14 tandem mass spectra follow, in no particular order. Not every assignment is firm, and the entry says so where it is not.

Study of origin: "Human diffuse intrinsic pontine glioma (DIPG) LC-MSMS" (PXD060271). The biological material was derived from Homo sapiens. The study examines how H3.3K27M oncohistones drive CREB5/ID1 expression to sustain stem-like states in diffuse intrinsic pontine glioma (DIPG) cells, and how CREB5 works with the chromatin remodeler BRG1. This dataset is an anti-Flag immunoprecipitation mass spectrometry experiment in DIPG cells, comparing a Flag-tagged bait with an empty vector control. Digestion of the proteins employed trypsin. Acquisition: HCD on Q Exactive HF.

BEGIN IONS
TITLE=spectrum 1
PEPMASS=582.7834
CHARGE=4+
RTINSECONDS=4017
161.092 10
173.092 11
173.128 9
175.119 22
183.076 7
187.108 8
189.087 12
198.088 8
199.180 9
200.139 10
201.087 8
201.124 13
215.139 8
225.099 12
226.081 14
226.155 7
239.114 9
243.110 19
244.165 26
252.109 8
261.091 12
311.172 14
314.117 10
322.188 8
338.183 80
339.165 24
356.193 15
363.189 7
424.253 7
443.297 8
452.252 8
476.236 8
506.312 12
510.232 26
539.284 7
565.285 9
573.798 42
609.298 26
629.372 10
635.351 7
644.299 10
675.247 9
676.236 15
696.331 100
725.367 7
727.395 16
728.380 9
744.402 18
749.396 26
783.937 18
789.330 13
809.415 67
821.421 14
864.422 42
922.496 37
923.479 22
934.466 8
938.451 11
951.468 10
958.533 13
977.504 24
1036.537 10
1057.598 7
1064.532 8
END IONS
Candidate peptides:
- EAMEDGEID(-18.01)GNKVTLDWAKPK [85%]
Assigned peaks:
m/z 173.092: a2
m/z 183.076: b2-H2O
m/z 201.087: b2
m/z 226.155: y2-H2O
m/z 244.165: y2
m/z 314.117: b3-H2O
m/z 443.297: y4
m/z 629.372: y5
m/z 727.395: y13++
m/z 744.402: y6
m/z 783.937: y14++
m/z 934.466: y17++
m/z 958.533: y8
m/z 1057.598: y9
m/z 1064.532: y19++

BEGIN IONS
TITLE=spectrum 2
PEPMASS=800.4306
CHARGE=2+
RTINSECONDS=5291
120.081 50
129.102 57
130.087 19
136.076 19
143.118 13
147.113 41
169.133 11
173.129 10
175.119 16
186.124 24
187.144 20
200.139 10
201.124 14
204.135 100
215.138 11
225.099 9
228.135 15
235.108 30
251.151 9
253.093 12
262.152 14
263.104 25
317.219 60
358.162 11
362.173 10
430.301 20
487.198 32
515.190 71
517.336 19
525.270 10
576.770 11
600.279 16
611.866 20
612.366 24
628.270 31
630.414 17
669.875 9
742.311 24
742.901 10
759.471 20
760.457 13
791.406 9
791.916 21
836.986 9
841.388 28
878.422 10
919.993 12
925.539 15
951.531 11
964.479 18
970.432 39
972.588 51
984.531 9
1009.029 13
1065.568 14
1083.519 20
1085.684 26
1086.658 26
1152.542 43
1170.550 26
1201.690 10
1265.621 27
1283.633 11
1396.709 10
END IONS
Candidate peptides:
- DFN(+0.98)HINVELSLLGK [98%]
Assigned peaks:
m/z 120.081: imm. F
m/z 129.102: y1-H2O
m/z 130.087: y1-NH3
m/z 147.113: y1
m/z 173.129: int(LS-CO)
m/z 186.124: y2-H2O
m/z 200.139: int(IN-CO)
m/z 201.124: int(LS)
m/z 204.135: y2
m/z 225.099: int(N(+0.98)H-CO)
m/z 228.135: int(IN)
m/z 235.108: a2
m/z 251.151: int(HI)
m/z 253.093: int(N(+0.98)H)
m/z 263.104: b2
m/z 317.219: y3
m/z 430.301: y4
m/z 487.198: a4
m/z 515.190: b4
m/z 517.336: y5
m/z 576.770: b10-H2O++
m/z 600.279: a5
m/z 611.866: y11++
m/z 612.366: y11++ M+1
m/z 628.270: b5
m/z 630.414: y6
m/z 742.311: b6
m/z 742.901: y13++
m/z 759.471: y7
m/z 791.406: parent-H2O++
m/z 791.916: parent-NH3++
m/z 841.388: b7
m/z 970.432: b8
m/z 972.588: y9
m/z 1083.519: b9
m/z 1152.542: b10-H2O
m/z 1170.550: b10
m/z 1265.621: b11-H2O
m/z 1283.633: b11
m/z 1396.709: b12

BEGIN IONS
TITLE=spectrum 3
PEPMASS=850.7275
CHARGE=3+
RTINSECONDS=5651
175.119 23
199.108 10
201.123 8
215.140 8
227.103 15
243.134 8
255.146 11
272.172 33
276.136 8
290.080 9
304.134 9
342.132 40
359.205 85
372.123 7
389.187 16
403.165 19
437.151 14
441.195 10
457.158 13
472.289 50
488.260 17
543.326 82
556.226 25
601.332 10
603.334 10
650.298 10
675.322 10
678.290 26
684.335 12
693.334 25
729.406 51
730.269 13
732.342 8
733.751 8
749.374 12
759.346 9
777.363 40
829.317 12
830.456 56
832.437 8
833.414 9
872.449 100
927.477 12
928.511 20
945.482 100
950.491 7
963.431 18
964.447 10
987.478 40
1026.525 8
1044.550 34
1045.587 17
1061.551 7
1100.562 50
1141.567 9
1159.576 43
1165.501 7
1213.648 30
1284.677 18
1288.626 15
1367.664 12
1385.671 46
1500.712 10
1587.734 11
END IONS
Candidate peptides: unidentified

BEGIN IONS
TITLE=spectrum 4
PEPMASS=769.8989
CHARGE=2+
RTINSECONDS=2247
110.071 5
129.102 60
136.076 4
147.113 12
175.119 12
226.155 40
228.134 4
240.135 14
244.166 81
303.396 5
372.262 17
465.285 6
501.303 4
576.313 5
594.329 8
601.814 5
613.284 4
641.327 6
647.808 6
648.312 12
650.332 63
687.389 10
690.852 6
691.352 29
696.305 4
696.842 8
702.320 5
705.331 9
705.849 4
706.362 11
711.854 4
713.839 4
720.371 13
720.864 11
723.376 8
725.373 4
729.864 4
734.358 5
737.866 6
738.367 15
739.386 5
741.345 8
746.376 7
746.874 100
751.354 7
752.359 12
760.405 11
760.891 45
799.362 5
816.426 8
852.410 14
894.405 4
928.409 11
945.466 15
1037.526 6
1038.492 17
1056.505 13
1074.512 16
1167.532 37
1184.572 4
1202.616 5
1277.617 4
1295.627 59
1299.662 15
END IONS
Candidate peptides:
- (-18.01)-EKPKEEEWEKPK [70%]
Assigned peaks:
m/z 129.102: y1-H2O
m/z 147.113: y1
m/z 226.155: y2-H2O
m/z 240.135: b2
m/z 244.166: y2
m/z 372.262: y3
m/z 465.285: b4
m/z 501.303: y4
m/z 576.313: b5-H2O
m/z 594.329: b5
m/z 601.814: y9++
m/z 613.284: int(PKEEE)
m/z 641.327: y10-H2O++
m/z 648.312: b10++
m/z 650.332: y10++
m/z 687.389: y5
m/z 696.842: b11++
m/z 723.376: b6
m/z 760.891: parent-H2O++
m/z 799.362: int(PKEEEW)
m/z 816.426: y6
m/z 852.410: b7
m/z 945.466: y7
m/z 1038.492: b8
m/z 1056.505: y8-H2O
m/z 1074.512: y8
m/z 1167.532: b9
m/z 1202.616: y9
m/z 1277.617: b10-H2O
m/z 1295.627: b10
m/z 1299.662: y10

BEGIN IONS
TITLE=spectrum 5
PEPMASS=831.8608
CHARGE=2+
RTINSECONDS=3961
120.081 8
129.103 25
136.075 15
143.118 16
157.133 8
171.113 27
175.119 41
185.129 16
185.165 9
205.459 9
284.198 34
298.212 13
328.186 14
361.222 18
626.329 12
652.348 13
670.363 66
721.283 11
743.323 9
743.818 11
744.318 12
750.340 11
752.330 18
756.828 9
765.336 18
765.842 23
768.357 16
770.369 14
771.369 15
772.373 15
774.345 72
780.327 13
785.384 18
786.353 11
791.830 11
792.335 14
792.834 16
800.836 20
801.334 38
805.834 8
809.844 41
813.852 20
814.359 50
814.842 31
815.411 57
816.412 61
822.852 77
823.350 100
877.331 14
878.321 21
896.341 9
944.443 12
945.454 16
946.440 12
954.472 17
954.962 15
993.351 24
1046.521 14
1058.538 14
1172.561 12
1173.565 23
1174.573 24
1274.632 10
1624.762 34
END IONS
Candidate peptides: unknown

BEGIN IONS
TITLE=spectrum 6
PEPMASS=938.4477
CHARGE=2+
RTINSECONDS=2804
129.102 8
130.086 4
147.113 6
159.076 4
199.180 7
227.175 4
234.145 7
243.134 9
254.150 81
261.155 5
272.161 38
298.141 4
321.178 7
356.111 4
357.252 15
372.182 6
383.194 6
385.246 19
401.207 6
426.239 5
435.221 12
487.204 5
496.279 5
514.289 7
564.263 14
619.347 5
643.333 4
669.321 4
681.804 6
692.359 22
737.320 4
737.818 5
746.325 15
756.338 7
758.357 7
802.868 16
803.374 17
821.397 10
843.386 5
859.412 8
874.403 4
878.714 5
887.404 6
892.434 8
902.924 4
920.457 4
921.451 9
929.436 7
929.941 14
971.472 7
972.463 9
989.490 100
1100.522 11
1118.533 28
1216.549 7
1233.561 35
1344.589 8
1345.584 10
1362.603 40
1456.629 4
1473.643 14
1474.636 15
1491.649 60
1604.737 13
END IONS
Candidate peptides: no peptide assigned

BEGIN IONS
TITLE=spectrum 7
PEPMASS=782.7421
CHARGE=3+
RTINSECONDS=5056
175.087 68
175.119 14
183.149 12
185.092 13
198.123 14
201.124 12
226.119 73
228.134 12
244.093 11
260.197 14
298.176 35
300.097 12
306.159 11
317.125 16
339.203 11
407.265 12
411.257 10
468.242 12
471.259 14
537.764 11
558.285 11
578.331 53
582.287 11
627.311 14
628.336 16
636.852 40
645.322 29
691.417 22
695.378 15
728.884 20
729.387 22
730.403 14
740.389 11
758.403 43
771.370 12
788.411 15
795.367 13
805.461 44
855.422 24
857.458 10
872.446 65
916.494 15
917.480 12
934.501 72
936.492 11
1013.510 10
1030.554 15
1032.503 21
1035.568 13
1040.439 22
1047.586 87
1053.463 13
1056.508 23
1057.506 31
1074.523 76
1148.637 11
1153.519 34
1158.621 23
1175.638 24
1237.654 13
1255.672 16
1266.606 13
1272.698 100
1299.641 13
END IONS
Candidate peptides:
- KVNESSLNW(+15.99)PQLENIGNFIK [90%]
Assigned peaks:
m/z 198.123: int(PQ-CO)
m/z 201.124: int(SL)
m/z 226.119: int(PQ)
m/z 228.134: int(LN)
m/z 244.093: int(NE)
m/z 260.197: y2
m/z 317.125: int(NW(+15.99))
m/z 339.203: int(PQL)
m/z 407.265: y3
m/z 471.259: b4
m/z 537.764: b9++
m/z 558.285: b5
m/z 578.331: y5
m/z 582.287: int(PQLEN)
m/z 627.311: b6-H2O
m/z 628.336: y11-NH3++
m/z 636.852: y11++
m/z 645.322: b6
m/z 691.417: y6
m/z 695.378: int(PQLENI)
m/z 728.884: y12-H2O++
m/z 729.387: y12-NH3++
m/z 740.389: b7-H2O
m/z 758.403: b7
m/z 805.461: y7
m/z 855.422: b8-NH3
m/z 872.446: b8
m/z 916.494: y8-H2O
m/z 917.480: y8-NH3
m/z 934.501: y8
m/z 1030.554: y9-NH3
m/z 1047.586: y9
m/z 1056.508: b9-H2O
m/z 1057.506: b9-NH3
m/z 1074.523: b9
m/z 1158.621: y10-NH3
m/z 1175.638: y10
m/z 1255.672: y11-NH3
m/z 1272.698: y11
m/z 1299.641: b11

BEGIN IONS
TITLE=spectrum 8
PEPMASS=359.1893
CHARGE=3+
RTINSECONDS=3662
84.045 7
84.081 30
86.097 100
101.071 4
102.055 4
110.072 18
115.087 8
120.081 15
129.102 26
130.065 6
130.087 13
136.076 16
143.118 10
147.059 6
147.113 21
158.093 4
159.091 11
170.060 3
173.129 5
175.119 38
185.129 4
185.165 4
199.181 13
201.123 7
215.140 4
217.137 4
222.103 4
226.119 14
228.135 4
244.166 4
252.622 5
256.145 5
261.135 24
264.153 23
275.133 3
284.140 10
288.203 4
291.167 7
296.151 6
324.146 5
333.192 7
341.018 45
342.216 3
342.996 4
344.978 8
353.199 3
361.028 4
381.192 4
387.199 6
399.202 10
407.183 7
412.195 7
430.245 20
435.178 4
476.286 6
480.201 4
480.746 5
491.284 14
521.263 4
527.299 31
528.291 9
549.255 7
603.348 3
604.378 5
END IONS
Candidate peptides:
- PQWHPPWK [99%]
Assigned peaks:
m/z 84.045: imm. Q-NH3
m/z 84.081: imm. K-NH3
m/z 101.071: imm. Q
m/z 110.072: imm. H
m/z 129.102: y1-H2O
m/z 130.087: y1-NH3
m/z 147.113: y1
m/z 159.091: imm. W
m/z 226.119: b2
m/z 264.153: y4++
m/z 275.133: b4++
m/z 333.192: y2
m/z 381.192: int(PPW)
m/z 412.195: b3
m/z 430.245: y3
m/z 521.263: a4
m/z 527.299: y4
m/z 549.255: b4

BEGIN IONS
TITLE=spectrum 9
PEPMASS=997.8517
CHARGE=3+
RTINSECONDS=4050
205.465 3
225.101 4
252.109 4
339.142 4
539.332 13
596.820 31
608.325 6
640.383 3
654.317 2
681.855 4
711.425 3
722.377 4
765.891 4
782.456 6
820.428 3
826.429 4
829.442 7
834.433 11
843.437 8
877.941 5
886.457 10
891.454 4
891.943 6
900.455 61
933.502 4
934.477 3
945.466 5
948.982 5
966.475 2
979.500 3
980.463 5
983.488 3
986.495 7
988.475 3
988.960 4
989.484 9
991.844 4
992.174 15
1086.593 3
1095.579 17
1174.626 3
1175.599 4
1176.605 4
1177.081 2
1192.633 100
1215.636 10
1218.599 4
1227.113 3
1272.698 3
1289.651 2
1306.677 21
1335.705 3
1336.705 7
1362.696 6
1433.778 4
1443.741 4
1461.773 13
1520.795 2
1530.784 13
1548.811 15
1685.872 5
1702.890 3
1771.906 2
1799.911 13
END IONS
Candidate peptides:
- VSAGR(+14.02)GSISSGLEFVSHNPPSEAATPPVAR [35%]
Assigned peaks:
m/z 225.101: int(SH)
m/z 252.109: int(HN)
m/z 339.142: int(SHN)
m/z 539.332: y5
m/z 596.820: y12++
m/z 608.325: b13++
m/z 640.383: y6
m/z 681.855: b14++
m/z 711.425: y7
m/z 722.377: y14++
m/z 765.891: y15++
m/z 782.456: y8
m/z 829.442: b9
m/z 834.433: b17-H2O++
m/z 843.437: b17++
m/z 891.454: b18-H2O++
m/z 891.943: b18-NH3++
m/z 900.455: b18++
m/z 948.982: b19++
m/z 991.844: parent-H2O+++
m/z 992.174: parent-NH3+++
m/z 1086.593: b12
m/z 1095.579: y11
m/z 1174.626: y12-H2O
m/z 1175.599: y12-NH3
m/z 1176.605: b24++
m/z 1192.633: y12
m/z 1215.636: b13
m/z 1218.599: b25-NH3++
m/z 1227.113: b25++
m/z 1289.651: y13-NH3
m/z 1306.677: y13
m/z 1362.696: b14
m/z 1433.778: a15
m/z 1443.741: y14
m/z 1461.773: b15
m/z 1530.784: y15
m/z 1548.811: b16
m/z 1685.872: b17
m/z 1771.906: a18
m/z 1799.911: b18

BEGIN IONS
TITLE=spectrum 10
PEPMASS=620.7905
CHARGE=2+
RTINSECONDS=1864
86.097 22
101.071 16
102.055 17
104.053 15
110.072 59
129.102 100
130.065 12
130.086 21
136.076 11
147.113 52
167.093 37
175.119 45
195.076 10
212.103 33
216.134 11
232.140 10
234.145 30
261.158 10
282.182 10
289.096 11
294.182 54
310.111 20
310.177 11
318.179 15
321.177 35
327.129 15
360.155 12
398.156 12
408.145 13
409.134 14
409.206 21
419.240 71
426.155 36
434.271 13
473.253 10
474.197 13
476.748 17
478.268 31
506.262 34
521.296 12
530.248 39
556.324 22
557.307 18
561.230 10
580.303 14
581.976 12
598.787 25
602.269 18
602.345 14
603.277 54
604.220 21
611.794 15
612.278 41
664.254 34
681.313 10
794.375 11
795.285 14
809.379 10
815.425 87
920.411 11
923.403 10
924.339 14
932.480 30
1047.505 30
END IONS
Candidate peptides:
- C(+71.04)NHPSLAEGNK [70%]
Assigned peaks:
m/z 86.097: imm. L/I
m/z 102.055: imm. E
m/z 110.072: imm. H
m/z 129.102: y1-H2O
m/z 130.086: y1-NH3
m/z 147.113: y1
m/z 261.158: y2
m/z 289.096: b2
m/z 318.179: y3
m/z 398.156: a3
m/z 408.145: b3-H2O
m/z 426.155: b3
m/z 476.748: y9++
m/z 612.278: parent-NH3++
m/z 815.425: y8
m/z 923.403: b8

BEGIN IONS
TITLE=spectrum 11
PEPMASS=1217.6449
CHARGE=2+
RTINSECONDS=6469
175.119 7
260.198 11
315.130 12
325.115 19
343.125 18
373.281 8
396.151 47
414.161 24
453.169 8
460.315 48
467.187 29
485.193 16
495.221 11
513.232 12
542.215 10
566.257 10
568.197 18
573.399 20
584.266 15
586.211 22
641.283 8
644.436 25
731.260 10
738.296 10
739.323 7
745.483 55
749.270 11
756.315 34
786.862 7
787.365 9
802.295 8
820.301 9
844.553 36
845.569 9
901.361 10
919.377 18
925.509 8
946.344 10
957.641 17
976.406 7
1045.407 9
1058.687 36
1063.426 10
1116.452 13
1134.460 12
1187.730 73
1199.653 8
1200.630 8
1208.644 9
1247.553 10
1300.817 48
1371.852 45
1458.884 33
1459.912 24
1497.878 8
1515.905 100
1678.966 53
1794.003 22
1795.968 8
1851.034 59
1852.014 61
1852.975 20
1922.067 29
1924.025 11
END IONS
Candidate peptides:
- AVSD(-18.01)ASAGDYGSAIETLVTAISLIK [50%]
- AVSDAS(-18.01)AGDYGSAIETLVTAISLIK [20%]
- AVS(-18.01)DASAGDYGSAIETLVTAISLIK [20%]
Assigned peaks (top candidate):
m/z 260.198: y2
m/z 343.125: int(SD(-18.01)AS)
m/z 373.281: y3
m/z 460.315: y4
m/z 495.221: b6-H2O
m/z 513.232: b6
m/z 566.257: b7-H2O
m/z 573.399: y5
m/z 584.266: b7
m/z 644.436: y6
m/z 745.483: y7
m/z 756.315: b9
m/z 844.553: y8
m/z 919.377: b10
m/z 957.641: y9
m/z 976.406: b11
m/z 1058.687: y10
m/z 1063.426: b12
m/z 1116.452: b13-H2O
m/z 1187.730: y11
m/z 1208.644: parent-H2O++
m/z 1247.553: b14
m/z 1300.817: y12
m/z 1371.852: y13
m/z 1458.884: y14
m/z 1497.878: y15-H2O
m/z 1515.905: y15
m/z 1678.966: y16
m/z 1794.003: y17
m/z 1851.034: y18
m/z 1922.067: y19

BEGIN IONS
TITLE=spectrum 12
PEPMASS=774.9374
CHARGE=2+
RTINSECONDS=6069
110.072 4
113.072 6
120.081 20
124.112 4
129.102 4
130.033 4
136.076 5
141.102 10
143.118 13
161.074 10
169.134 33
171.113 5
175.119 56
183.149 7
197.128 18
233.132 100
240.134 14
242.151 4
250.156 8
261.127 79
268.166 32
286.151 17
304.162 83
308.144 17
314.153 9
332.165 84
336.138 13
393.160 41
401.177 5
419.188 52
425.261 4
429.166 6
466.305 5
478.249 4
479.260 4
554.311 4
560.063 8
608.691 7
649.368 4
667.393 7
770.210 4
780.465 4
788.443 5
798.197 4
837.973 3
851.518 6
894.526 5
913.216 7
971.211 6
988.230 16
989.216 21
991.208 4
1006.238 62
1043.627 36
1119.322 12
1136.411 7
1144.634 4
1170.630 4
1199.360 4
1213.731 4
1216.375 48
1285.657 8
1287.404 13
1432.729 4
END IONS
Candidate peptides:
- (+57.02)-MFGIPVVVAVNAFK [40%]
Assigned peaks:
m/z 120.081: imm. F
m/z 129.102: y1-H2O
m/z 161.074: a1
m/z 308.144: a2
m/z 336.138: b2
m/z 393.160: b3
m/z 479.260: y4
m/z 649.368: y6
m/z 1043.627: y10
m/z 1213.731: y12

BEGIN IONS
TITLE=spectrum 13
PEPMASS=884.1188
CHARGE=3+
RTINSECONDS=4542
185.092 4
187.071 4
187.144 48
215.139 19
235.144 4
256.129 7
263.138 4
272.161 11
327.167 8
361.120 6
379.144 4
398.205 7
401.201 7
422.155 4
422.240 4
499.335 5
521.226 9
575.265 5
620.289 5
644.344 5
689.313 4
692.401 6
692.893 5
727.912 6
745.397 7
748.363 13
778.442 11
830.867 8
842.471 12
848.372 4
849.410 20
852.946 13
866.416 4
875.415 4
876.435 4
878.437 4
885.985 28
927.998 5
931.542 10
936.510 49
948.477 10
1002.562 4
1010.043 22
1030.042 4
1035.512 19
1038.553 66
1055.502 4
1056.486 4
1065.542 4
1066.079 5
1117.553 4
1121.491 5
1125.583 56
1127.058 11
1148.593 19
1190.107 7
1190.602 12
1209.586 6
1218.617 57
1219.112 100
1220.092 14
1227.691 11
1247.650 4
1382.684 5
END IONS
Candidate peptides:
- TLGEC(+71.04)GFTSQTARPQAPATVGLAFR [90%]
Assigned peaks:
m/z 187.071: int(GE)
m/z 187.144: a2
m/z 215.139: b2
m/z 272.161: b3
m/z 361.120: int(GEC(+71.04))
m/z 379.144: int(C(+71.04)GF)
m/z 401.201: b4
m/z 692.401: y13++
m/z 727.912: y14++
m/z 778.442: y15++
m/z 842.471: y16++
m/z 878.437: parent-NH3+++
m/z 885.985: y17++
m/z 927.998: y18-NH3++
m/z 931.542: y9
m/z 936.510: y18++
m/z 1002.562: y10
m/z 1010.043: y19++
m/z 1030.042: y20-NH3++
m/z 1035.512: b20-H2O++
m/z 1038.553: y20++
m/z 1125.583: y21++
m/z 1190.107: y22++
m/z 1190.602: y22++ M+1
m/z 1209.586: y23-H2O++
m/z 1218.617: y23++
m/z 1219.112: y23++ M+1
m/z 1227.691: y12

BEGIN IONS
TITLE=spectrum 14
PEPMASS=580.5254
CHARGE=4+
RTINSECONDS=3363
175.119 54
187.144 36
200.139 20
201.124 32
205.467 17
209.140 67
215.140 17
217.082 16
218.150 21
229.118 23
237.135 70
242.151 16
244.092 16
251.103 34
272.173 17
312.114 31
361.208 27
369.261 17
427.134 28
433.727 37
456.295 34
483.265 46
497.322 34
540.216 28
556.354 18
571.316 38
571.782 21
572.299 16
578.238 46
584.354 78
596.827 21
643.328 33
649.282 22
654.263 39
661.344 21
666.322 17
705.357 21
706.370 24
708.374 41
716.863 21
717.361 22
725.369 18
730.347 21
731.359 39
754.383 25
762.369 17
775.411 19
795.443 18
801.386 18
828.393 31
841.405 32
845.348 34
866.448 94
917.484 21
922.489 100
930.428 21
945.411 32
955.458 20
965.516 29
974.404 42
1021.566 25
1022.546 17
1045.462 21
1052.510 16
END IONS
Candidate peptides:
- (+43.01)-MHDLNTDQENLVGTHDAPIR [85%]
Assigned peaks:
m/z 175.119: y1
m/z 312.114: b2
m/z 427.134: b3
m/z 433.727: y8++
m/z 456.295: y4
m/z 483.265: y9++
m/z 540.216: b4
m/z 571.316: y5
m/z 596.827: y11++
m/z 654.263: b5
m/z 661.344: y12++
m/z 708.374: y6
m/z 716.863: y13-NH3++
m/z 717.361: y13-NH3++ M+1
m/z 725.369: y13++
m/z 866.448: y8
m/z 965.516: y9